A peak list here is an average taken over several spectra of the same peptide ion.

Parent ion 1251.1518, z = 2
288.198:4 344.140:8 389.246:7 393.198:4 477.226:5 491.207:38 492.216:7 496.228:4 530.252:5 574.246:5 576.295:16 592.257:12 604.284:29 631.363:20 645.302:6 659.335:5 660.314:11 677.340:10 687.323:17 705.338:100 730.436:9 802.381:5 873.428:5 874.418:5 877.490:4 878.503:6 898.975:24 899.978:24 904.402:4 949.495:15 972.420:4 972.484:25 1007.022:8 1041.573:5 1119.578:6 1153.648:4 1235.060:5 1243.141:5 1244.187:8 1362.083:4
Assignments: y2 +LR (288.198), y3 +T (389.246), y5 +EL (631.363), y6 +V (730.436), y7 +F (877.490), y9 +LY (1153.648), y15^2 (898.975), y16^2 +T (949.495), b3 +DLD (344.140), b4 +F (491.207), b5 +L (604.284), b6 +T (705.338), b7 +P (802.381), b8 +A (873.428), b9 +V (972.484), b10 +F (1119.578), b6-H2O (687.323), a5 (576.295), a6 (677.340), int. DFLT (477.226), int. PAVFD (530.252), b4 iso1 (492.216), b8 iso1 (874.418)
Proposed peptide: DLDFLTPAVFDNLYFVELTLR
ID confidence: 99%
Not ruled out: none in contention
Modifications: none
Elemental formula: C119H177N25O34
Intensity explained: 76%
Order taken from the database: D1-D3, D11-N12, L13-Y14, E17-L18, L20-R21

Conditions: Sample from Zea mays. Fragmentation was carried out by CID.